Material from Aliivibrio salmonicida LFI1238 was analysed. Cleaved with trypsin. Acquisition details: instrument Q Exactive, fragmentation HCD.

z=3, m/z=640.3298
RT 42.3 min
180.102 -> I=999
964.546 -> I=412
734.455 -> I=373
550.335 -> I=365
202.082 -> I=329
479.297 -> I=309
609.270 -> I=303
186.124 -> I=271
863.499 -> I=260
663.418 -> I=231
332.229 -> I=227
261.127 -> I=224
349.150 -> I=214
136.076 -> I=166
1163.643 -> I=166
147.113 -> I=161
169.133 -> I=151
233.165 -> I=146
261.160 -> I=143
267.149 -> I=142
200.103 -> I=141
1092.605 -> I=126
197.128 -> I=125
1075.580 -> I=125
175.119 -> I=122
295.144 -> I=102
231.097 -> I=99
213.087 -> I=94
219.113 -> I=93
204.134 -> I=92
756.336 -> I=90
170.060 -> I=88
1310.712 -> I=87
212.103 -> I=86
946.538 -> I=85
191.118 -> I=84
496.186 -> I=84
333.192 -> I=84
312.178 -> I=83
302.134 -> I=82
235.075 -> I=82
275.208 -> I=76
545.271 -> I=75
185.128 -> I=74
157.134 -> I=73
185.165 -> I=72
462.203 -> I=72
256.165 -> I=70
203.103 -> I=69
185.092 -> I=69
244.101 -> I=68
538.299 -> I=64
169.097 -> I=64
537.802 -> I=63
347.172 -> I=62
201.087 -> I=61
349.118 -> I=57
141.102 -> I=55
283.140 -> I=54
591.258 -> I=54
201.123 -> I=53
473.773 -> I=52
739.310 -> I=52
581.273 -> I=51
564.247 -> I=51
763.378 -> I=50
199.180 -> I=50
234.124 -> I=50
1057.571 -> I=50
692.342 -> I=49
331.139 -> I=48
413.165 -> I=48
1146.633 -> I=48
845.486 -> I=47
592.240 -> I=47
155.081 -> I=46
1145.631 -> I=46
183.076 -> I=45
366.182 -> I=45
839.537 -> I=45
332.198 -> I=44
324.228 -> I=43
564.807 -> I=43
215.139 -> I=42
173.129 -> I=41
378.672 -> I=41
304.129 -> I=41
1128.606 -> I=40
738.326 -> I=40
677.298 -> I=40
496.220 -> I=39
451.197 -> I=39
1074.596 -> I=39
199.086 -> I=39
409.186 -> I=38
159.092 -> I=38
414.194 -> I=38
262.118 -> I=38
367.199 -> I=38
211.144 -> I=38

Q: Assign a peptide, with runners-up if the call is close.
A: LM(+15.99)SNFFAQTEALAFGKK (confidence 99%)

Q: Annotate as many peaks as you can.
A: 147.113 (y1), 275.208 (y2), 332.229 (y3), 479.297 (y4), 550.335 (y5), 663.418 (y6), 734.455 (y7), 863.499 (y8), 964.546 (y9), 1092.605 (y10), 1163.643 (y11), 1310.712 (y12), 261.127 (b2), 462.203 (b4), 609.270 (b5), 756.336 (b6), 845.486 (y8-H2O), 946.538 (y9-H2O), 473.773 (y9-H2O++), 1074.596 (y10-H2O), 1075.580 (y10-NH3), 537.802 (y10-H2O++), 1145.631 (y11-H2O), 197.128 (b2-CH4SO), 545.271 (b5-CH4SO), 591.258 (b5-H2O), 592.240 (b5-NH3), 692.342 (b6-CH4SO), 738.326 (b6-H2O), 739.310 (b6-NH3), 763.378 (b7-CH4SO), 581.273 (a5), 256.165 (internal-ALA), 302.134 (internal-TEA), 331.139 (internal-SNF-H2O), 332.198 (internal-LAF), 333.192 (internal-FGK), 347.172 (internal-FAQ), 349.118 (internal-M(+15.99)SN), 349.150 (internal-SNF), 366.182 (internal-FFA), 409.186 (internal-NFF), 496.186 (internal-M(+15.99)SNF), 496.220 (internal-SNFF), 538.299 (y10-H2O++ isotope), 1146.633 (y11-H2O isotope)